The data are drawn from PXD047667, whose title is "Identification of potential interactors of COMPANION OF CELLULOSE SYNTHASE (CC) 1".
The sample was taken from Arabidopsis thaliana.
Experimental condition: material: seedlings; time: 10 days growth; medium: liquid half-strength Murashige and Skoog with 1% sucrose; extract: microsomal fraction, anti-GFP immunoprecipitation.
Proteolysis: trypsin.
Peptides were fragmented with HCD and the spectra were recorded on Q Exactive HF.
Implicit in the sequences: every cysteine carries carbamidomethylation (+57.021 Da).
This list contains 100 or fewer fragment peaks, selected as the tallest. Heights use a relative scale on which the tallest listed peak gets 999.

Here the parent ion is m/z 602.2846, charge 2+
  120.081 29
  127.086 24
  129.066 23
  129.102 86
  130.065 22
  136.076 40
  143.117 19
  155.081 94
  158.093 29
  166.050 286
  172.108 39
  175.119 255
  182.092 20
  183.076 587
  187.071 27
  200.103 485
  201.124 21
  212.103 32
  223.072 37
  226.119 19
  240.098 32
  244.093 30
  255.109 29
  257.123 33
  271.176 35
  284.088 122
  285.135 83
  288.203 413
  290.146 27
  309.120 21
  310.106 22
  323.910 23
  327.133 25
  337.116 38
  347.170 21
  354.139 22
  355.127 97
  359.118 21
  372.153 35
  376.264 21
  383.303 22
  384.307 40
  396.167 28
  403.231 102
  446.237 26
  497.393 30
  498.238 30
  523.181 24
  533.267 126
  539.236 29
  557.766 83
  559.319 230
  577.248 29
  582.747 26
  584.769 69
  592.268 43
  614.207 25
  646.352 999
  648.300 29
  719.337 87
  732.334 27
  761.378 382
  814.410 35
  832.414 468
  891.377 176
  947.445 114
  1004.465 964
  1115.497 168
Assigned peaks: a2 at 172.108, b2-H2O at 182.092, b2-NH3 at 183.076, int(DA) at 187.071, b2 at 200.103, b3-NH3 at 240.098, int(GDA) at 244.093, b3 at 257.123, y2-NH3 at 271.176, y2 at 288.203, b4-H2O at 354.139, b4-NH3 at 355.127, int(GDAD) at 359.118, b4 at 372.153, y3 at 403.231, y5 at 559.319, y6 at 646.352, y7 at 761.378, y8-H2O at 814.410, y8 at 832.414, y9 at 947.445, y10 at 1004.465, y11-NH3 at 1115.497
Candidate sequences: {"AQGDADSGVDRL": "99%"}
Molecular formula: C47H78N16O21
Precursor error: +1.6 ppm
Cleavage: one end was not made by the enzyme
Order not shown by the fragments: A1-Q2, G8-V9, R11-L12